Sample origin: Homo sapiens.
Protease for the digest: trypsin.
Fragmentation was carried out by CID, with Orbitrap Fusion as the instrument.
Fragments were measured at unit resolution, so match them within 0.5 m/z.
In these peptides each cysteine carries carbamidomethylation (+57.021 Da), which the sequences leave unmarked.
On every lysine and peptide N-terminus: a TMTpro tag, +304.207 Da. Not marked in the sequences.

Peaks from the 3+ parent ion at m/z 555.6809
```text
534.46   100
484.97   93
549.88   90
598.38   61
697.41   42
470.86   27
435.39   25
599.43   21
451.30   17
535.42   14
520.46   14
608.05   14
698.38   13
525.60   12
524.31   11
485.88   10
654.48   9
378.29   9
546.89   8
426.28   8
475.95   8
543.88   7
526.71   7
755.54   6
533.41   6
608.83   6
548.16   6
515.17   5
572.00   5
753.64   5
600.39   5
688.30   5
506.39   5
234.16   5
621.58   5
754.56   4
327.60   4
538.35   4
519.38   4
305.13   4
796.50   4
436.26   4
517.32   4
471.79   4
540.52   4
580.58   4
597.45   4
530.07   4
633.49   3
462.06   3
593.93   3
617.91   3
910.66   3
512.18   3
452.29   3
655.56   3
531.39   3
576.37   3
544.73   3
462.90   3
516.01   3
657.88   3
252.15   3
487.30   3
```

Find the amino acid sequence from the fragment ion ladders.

The precursor ion (m/z 555.6809, charge 3+) has a neutral mass of 1664.021 Da.

y ladder from the C-terminus, baseline water + proton = 19.018:
y1 451.30: +432.28 = K(+304.21)
y2 598.38: +147.08 = F
y3 697.41: +99.03 = V
y4 796.50: +99.09 = V
y5 910.66: +114.16 = N
Delta mass, final y ion to intact peptide (MH+): 754.37 = a gap that this step does not resolve

b series read N-terminus first; origin at a proton (1.007):
b2 517.32: +516.31 = possibly D + P, or L/I + V, after taking off the terminal +304.21 (order not shown)
b3 654.48: +137.16 = H
b4 755.54: +101.06 = T

Together the steps give [gap 516.31]HTNVVFK, with each open stretch written as its mass.

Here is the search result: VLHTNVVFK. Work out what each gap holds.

516.31 = [TMTpro]-VL (calculated 516.360)
The peptide's calculated mass is 1664.027 Da.

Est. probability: 99%
Assigned peaks:
451.30,y1
598.38,y2
697.41,y3
796.50,y4
910.66,y5
506.39,y6 2+
517.32,b2
654.48,b3
755.54,b4
378.29,b4 2+
435.39,b5 2+
484.97,b6 2+
534.46,b7 2+
608.05,b8 2+
426.28,b5-H2O 2+
525.60,b7-H2O 2+
549.88,parent-H2O 3+
452.29,y1 isotope
599.43,y2 isotope
655.56,b3 isotope
698.38,y3 isotope